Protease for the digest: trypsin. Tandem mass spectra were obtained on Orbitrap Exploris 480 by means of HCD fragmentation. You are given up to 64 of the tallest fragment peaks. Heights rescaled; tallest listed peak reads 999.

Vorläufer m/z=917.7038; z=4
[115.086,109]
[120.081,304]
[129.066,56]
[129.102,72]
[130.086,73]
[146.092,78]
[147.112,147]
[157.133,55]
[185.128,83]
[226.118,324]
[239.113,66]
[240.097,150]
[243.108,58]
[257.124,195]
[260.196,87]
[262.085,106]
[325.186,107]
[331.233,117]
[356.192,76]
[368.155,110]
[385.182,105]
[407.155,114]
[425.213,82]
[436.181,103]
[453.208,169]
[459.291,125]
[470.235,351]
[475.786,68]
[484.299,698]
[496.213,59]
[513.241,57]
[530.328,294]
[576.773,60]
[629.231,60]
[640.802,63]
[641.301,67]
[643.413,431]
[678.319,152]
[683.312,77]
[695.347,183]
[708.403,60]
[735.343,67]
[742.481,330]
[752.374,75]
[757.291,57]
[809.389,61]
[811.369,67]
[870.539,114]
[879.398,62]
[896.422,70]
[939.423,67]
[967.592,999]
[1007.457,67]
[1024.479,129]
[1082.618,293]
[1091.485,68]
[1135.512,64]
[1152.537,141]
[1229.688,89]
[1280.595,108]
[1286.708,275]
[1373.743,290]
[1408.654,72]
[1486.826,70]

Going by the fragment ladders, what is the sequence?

The uncharged mass of the precursor at m/z 917.7038 (4+) is 3666.786 Da.

For the y series, read from the C-terminus and start from water plus a proton (19.018):
y1 147.112: +128.094 = K
y2 260.196: +113.084 = L/I
y3 331.233: +71.037 = A
y4 459.291: +128.058 = Q
y5 530.328: +71.037 = A
y6 643.413: +113.085 = L/I
y7 742.481: +99.068 = V
y8 870.539: +128.058 = Q
y9 967.592: +97.053 = P
y10 1082.618: +115.026 = D
y11 1229.688: +147.070 = F
y12 1286.708: +57.020 = G
y13 1373.743: +87.035 = S
y14 1486.826: +113.083 = L/I
How far from the last y ion to MH+? 2180.97 = an unresolved gap

b ions read from the N-terminal end; the starting point is a proton (1.007):
b2 185.128: +184.121 = a gap that could be A + L/I
b4 356.192: +171.064 = a gap that could be G + N
b5 470.235: +114.043 = N
b7 695.347: +225.112 = a gap that could be P + Q
b8 752.374: +57.027 = G
b9 809.389: +57.015 = G
b10 896.422: +87.033 = S
b11 1024.479: +128.057 = Q
b12 1152.537: +128.058 = Q
b13 1280.595: +128.058 = Q
b14 1408.654: +128.059 = Q

Between the cleavages of b 1408.654 and y 1486.826, by the precursor mass: 773.32 = an unresolved gap

Combined: {184.121}{171.064}N{225.112}GGSQQQQ{773.32}LSGFDPQVLAQALK. These steps give only the mass of each gap. I and L are not distinguished.

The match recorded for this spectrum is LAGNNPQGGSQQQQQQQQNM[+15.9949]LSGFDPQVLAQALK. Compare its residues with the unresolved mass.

184.121: LA, 184.121 by calculation
171.064: GN, 171.064 by calculation
225.112: PQ, 225.111 by calculation
773.32: QQQQNM[+15.9949], 773.313 by calculation
The whole peptide comes to 3666.781 Da, against 3666.786 measured.

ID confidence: 99%
Fragment assignments: immonium F at 120.08, internal AG at 129.07, y1-H2O at 129.10, y1-NH3 at 130.09, y1 at 147.11, a2 at 157.13, b2 at 185.13, internal PQ at 226.12, internal QN at 243.11, internal QQ at 257.12, y2 at 260.20, internal NM[+15.9949] at 262.09, internal PQV at 325.19, y3 at 331.23, b4 at 356.19, internal QQQ at 385.18, internal SGFD at 407.16, b5-NH3 at 453.21, y4 at 459.29, b5 at 470.24, y9-NH3++ at 475.79, y9++ at 484.30, internal QQQQ at 513.24, y5 at 530.33, y6 at 643.41, b7-NH3 at 678.32, b7 at 695.35, b8-NH3 at 735.34, y7 at 742.48, b8 at 752.37, b9 at 809.39, y8 at 870.54, b10-NH3 at 879.40, b10 at 896.42, y9 at 967.59, b11-NH3 at 1007.46, b11 at 1024.48, y10 at 1082.62, b12-NH3 at 1135.51, b12 at 1152.54, y11 at 1229.69, b13 at 1280.60, y12 at 1286.71, y13 at 1373.74, b14 at 1408.65, y14 at 1486.83